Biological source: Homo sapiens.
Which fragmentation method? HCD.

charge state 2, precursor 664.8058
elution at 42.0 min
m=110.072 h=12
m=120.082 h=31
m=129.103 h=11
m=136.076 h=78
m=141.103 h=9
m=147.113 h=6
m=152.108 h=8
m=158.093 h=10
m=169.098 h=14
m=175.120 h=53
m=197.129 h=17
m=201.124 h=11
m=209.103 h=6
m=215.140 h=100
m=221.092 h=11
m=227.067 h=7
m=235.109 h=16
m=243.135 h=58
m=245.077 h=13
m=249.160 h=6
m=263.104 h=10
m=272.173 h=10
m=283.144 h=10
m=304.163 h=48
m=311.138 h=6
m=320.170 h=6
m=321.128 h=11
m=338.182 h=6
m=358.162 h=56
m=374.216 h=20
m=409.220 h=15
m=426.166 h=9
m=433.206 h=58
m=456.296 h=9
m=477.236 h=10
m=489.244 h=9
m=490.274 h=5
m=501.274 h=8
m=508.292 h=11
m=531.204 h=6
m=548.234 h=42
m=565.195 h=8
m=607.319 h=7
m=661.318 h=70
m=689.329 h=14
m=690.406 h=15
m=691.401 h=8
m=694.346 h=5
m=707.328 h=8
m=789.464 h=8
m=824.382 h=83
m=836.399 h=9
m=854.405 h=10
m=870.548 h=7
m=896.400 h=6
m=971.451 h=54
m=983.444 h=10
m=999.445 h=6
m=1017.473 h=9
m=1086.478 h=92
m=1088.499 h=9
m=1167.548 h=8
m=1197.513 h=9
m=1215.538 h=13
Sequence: LEDFYLDEER
Est. probability: 99%
Theoretical neutral mass: 1327.5932 Da
Explained intensity: 71%
Species: Homo sapiens
Neutral mass: 1327.597 Da
Order not fixed by the main ion series: L1-E2
Fragment annotation:
m=110.072 h=12 "?"
m=120.082 h=31 "imm(F)"
m=129.103 h=11 "?"
m=136.076 h=78 "imm(Y)"
m=141.103 h=9 "?"
m=147.113 h=6 "?"
m=152.108 h=8 "?"
m=158.093 h=10 "y1-NH3"
m=169.098 h=14 "?"
m=175.120 h=53 "y1"
m=197.129 h=17 "?"
m=201.124 h=11 "?"
m=209.103 h=6 "?"
m=215.140 h=100 "a2"
m=221.092 h=11 "?"
m=227.067 h=7 "int ED-H2O"
m=235.109 h=16 "int DF-CO"
m=243.135 h=58 "b2"
m=245.077 h=13 "int ED"
m=249.160 h=6 "?"
m=263.104 h=10 "int DF"
m=272.173 h=10 "?"
m=283.144 h=10 "int FY-CO"
m=304.163 h=48 "y2"
m=311.138 h=6 "int FY"
m=320.170 h=6 "?"
m=321.128 h=11 "?"
m=338.182 h=6 "?"
m=358.162 h=56 "b3"
m=374.216 h=20 "?"
m=409.220 h=15 "?"
m=426.166 h=9 "int DFY"
m=433.206 h=58 "y3"
m=456.296 h=9 "?"
m=477.236 h=10 "?"
m=489.244 h=9 "?"
m=490.274 h=5 "?"
m=501.274 h=8 "?"
m=508.292 h=11 "?"
m=531.204 h=6 "y4-NH3"
m=548.234 h=42 "y4"
m=565.195 h=8 "?"
m=607.319 h=7 "?"
m=661.318 h=70 "y5"
m=689.329 h=14 "?"
m=690.406 h=15 "?"
m=691.401 h=8 "?"
m=694.346 h=5 "?"
m=707.328 h=8 "?"
m=789.464 h=8 "?"
m=824.382 h=83 "y6"
m=836.399 h=9 "?"
m=854.405 h=10 "?"
m=870.548 h=7 "?"
m=896.400 h=6 "b7"
m=971.451 h=54 "y7"
m=983.444 h=10 "?"
m=999.445 h=6 "?"
m=1017.473 h=9 "?"
m=1086.478 h=92 "y8"
m=1088.499 h=9 "?"
m=1167.548 h=8 "?"
m=1197.513 h=9 "y9-H2O"
m=1215.538 h=13 "?"